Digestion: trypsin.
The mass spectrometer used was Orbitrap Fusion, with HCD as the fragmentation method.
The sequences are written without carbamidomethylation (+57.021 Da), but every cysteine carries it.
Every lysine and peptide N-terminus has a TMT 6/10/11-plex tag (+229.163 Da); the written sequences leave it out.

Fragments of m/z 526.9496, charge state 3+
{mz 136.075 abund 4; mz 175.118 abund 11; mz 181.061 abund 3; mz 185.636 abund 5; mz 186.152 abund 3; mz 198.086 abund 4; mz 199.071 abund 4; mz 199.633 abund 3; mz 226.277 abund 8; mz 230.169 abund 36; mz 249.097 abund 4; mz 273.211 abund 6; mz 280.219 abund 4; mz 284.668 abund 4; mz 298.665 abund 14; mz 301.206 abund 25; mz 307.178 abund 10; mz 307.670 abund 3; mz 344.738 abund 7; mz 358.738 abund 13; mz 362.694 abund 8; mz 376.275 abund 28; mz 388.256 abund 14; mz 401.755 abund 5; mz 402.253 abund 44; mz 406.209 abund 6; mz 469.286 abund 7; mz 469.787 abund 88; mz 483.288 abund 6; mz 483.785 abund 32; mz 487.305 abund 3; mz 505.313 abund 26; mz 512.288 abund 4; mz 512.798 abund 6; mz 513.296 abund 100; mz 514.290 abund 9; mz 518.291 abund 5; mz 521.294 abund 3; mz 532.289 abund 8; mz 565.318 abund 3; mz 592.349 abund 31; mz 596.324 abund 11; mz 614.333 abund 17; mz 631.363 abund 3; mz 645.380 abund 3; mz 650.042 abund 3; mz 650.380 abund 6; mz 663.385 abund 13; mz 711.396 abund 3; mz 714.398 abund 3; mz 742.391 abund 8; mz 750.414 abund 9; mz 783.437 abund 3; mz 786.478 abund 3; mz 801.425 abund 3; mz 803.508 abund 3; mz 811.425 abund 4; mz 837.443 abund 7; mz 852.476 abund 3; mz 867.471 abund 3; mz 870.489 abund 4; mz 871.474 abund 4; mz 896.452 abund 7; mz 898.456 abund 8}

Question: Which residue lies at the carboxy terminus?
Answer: The residue is lysine (K).

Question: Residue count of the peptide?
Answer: A total of 11 residues.

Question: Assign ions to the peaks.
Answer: y1+ +K (376.275) | y2+ +E (505.313) | y3+ +S (592.349) | y4+ +A (663.385) | y5+ +S (750.414) | y6+ +S (837.443) | b1+ +A (301.206) | b4+ +PDT (614.333) | b5+ +Q (742.391) | y2-H2O+ (487.305) | y4-H2O+ (645.380) | b4-H2O+ (596.324) | a1+ (273.211) | a5+ (714.398) | intact tag (230.169)

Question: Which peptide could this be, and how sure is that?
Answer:
#1 APDTQSSASEK, probability 99%